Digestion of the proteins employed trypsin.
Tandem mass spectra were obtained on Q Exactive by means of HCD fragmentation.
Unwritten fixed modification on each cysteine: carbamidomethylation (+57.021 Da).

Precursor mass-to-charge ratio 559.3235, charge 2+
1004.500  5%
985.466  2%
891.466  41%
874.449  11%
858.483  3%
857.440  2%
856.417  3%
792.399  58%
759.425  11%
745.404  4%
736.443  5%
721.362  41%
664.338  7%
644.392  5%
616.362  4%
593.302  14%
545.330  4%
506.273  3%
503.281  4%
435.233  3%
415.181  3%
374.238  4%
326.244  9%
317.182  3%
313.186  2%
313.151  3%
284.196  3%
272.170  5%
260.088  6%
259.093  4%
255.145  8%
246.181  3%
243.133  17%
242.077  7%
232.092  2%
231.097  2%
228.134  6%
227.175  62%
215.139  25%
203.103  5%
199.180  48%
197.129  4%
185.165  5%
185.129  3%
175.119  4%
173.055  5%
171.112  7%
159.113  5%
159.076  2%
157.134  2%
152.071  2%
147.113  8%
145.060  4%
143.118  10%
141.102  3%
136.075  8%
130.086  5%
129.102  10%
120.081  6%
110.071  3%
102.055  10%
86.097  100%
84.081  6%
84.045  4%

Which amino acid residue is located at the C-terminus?
Arginine (R)

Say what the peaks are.
86.10: imm(L/I)
136.08: imm(Y)
143.12: int(VA-CO)
159.08: int(AS)
171.11: int(VA)
175.12: y1
199.18: a2
227.18: b2
228.13: int(VAG)
255.15: y2-NH3
272.17: y2
284.20: int(LVA)
326.24: b3
435.23: y3
506.27: y4
593.30: y5
664.34: y6
721.36: y7
792.40: y8
891.47: y9

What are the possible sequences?
LLVAGASAYPR 99%

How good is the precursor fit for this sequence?
Compared with the calculated m/z (559.3218), the error amounts to +3.0 ppm.